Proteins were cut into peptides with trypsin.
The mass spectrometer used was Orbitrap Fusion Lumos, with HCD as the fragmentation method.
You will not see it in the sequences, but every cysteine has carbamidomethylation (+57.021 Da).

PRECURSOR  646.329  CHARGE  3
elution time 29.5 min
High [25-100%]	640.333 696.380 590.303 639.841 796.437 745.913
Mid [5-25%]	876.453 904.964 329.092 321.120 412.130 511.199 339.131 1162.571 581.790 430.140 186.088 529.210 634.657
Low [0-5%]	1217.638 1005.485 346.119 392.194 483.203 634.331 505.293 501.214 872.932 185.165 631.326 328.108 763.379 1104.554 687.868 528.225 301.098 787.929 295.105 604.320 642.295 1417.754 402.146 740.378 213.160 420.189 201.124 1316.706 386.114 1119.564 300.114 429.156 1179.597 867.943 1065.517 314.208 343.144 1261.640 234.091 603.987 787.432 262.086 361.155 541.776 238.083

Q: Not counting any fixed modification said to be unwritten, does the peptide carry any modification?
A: No, nothing to report.

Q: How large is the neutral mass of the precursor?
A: 1935.965 Da, obtained as 3 × (m/z − 1.00728).

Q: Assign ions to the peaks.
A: int VI-CO at 185.165; b2+ at 186.088; int TV at 201.124; int VI at 213.160; int CT-CO at 234.091; int CT at 262.086; int TVI at 314.208; b3-H2O+ at 328.108; b3-NH3+ at 329.092; int CTV-H2O at 343.144; b3+ at 346.119; int CTV at 361.155; b4-H2O+ at 429.156; b4-NH3+ at 430.140; y4+ at 505.293; b5-H2O+ at 528.225; b5-NH3+ at 529.210; y8++ at 541.776; y9-NH3++ at 581.790; y9++ at 590.303; y10-NH3++ at 631.326; y5+ at 634.331; y10++ at 639.841; parent-H2O+++ at 640.333; b6-NH3+ at 642.295; y11-NH3++ at 687.868; y11++ at 696.380; b7-H2O+ at 740.378; y12++ at 745.913; y6+ at 763.379; y13-H2O++ at 787.432; y13-NH3++ at 787.929; y13++ at 796.437; y14-NH3++ at 867.943; b15-H2O++ at 872.932; y14++ at 876.453; y15++ at 904.964; y8-NH3+ at 1065.517; y9-NH3+ at 1162.571; y9+ at 1179.597; y10-NH3+ at 1261.640

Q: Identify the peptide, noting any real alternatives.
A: QGCTVIVPYREEMAKR [very high, 99%]

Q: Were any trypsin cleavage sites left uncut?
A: 2 (after R10 and K15).

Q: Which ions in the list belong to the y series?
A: y4, y5, y6, y8, y9, y10, y11, y12, y13, y14 and y15.